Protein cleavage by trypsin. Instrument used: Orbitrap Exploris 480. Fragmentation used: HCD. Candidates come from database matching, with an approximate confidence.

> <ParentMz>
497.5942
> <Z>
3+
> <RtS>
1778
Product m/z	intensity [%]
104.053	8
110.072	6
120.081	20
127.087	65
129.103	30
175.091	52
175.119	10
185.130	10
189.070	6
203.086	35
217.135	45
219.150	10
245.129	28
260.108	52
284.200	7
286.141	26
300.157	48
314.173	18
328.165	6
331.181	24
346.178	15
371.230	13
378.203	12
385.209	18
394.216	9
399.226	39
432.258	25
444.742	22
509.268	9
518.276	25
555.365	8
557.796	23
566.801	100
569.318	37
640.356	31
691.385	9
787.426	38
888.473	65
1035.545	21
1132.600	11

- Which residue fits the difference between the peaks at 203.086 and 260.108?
  gap=57.022; residue=glycine (G); residue mass=57.021

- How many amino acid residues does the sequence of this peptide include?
  14 amino acid residues.

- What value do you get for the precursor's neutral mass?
  In daltons, 1489.761, from (m/z − 1.00728) × 3.

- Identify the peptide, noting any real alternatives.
  AMGVPFTFAHGSIR, secure

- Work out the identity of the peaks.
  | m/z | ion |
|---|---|
| 566.80 | y10^2 |
| 888.47 | y8 |
| 260.11 | b3 |
| 175.09 | a2 |
| 217.14 | int PF-CO |
| 787.43 | y7 |
| 569.32 | y5 |
| 203.09 | b2 |
| 640.36 | y6 |
| 245.13 | int PF |
| 518.28 | y9^2 |
| 432.26 | y4 |
| 557.80 | y10-H2O^2 |
| 444.74 | y8^2 |
| 1035.55 | y9 |
| 120.08 | F immonium |
| 385.21 | y7-H2O^2 |
| 346.18 | int PFT |
| 1132.60 | y10 |
| 175.12 | y1 |
| 394.22 | y7^2 |
| 509.27 | y9-H2O^2 |
| 104.05 | M immonium |
| 110.07 | H immonium |
| 189.07 | int MG |
| 328.17 | int PFT-H2O |

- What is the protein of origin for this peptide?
  Cysteine desulfurase (DVU_0664, Q72EB4, Nitratidesulfovibrio vulgaris), residues 337 to 350.

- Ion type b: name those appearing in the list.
  b2 and b3.